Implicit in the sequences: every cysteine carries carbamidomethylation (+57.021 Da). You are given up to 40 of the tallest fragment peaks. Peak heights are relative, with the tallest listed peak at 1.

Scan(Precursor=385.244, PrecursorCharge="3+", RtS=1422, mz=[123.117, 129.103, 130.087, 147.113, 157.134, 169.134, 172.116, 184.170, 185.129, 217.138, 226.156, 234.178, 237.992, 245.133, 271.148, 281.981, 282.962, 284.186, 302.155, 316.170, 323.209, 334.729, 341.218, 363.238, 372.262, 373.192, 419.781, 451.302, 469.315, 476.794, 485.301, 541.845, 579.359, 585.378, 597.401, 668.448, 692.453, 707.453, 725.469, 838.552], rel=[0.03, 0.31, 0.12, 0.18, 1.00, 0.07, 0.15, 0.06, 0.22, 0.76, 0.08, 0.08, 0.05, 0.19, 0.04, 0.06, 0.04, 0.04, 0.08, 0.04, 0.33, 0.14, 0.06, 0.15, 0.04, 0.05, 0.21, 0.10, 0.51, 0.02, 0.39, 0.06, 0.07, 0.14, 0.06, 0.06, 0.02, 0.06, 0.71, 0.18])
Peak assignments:
- y1+, 147.113
- y3+, 372.262
- y4+, 469.315
- y6+, 668.448
- y6++, 334.729
- y7+, 725.469
- y7++, 363.238
- y8+, 838.552
- y8++, 419.781
- y9++, 485.301
- y10++, 541.845
- b2+, 185.129
- b3+, 316.170
- y1-H2O+, 129.103
- y1-NH3+, 130.087
- y4-H2O+, 451.302
- a2+, 157.134
- int(IM-CO), 217.138
- int(KP), 226.156
- int(IM), 245.133
- int(MLG), 302.155
- int(KPP), 323.209
- int(MLGA), 373.192
Match: AIMLGAKPPKK (confident, 99%)
Modified residues: none
Bonds covered: 8 of 10
Protein's organism: Homo sapiens
Stretches of unproven order: A6-K7, P9-K10

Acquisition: organism=Homo sapiens. The digest was prepared with trypsin. Ion dissociation was performed by HCD.